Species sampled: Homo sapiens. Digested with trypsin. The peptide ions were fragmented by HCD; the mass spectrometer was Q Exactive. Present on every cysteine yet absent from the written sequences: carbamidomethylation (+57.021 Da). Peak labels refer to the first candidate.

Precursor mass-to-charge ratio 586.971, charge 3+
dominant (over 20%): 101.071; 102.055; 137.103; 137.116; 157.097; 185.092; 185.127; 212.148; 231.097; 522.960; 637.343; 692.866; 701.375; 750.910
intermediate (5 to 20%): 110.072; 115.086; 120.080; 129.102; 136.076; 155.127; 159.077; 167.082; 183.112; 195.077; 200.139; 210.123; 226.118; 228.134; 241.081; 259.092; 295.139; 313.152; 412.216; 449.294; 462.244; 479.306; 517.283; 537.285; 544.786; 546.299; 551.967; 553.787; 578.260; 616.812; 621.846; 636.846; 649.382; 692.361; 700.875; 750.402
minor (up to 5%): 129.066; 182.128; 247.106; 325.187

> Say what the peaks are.
101.07 -> immonium Q | 102.06 -> a1 | 157.10 -> y2++ | 185.13 -> y1 | 231.10 -> a2 | 241.08 -> b2-H2O | 259.09 -> b2 | 325.19 -> y5++ | 449.29 -> y3 | 537.29 -> y8++ | 637.34 -> y10++ | 649.38 -> y5 | 692.36 -> y11-H2O++ | 692.87 -> y11-NH3++ | 701.38 -> y11++ | 750.91 -> y12++

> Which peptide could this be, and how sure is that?
1. EEVQSLR(+10.01)EEAEK(+8.01)QR(+10.01): 0.99

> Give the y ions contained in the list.
y1, y2, y3, y5, y8, y10, y11 and y12.

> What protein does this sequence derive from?
Nuclear mitotic apparatus protein 1 (NUMA1, Q14980), residues 1292 to 1305.